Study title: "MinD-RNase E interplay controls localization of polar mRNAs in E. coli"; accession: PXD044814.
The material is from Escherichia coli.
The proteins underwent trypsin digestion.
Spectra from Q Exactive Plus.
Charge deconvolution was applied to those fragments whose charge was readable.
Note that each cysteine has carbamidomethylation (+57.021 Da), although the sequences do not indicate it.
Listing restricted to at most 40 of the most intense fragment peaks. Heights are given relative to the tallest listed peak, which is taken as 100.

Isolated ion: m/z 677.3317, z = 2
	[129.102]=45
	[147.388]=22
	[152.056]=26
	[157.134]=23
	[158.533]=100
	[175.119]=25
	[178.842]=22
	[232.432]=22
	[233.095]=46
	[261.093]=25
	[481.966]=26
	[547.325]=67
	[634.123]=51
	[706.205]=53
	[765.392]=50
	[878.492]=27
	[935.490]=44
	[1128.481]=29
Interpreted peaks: y5+ = 547.33, y7+ = 765.39, y8+ = 878.49, y9+ = 935.49, b2+ = 261.09, y1-H2O+ = 129.10, a2+ = 233.10
What it could be: {"EMASGLSMPVGFK": "highly likely, 90%"}
Modified residues: none | Cleavages seen: 5 of 12 | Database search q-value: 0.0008 | From protein: Phospho-2-dehydro-3-deoxyheptonate aldolase, Tyr-sensitive (aroF, P00888) | Protein positions: 175-187 | Order not shown by the fragments: E1-M2, A3-S4, S7-M8, P9-K13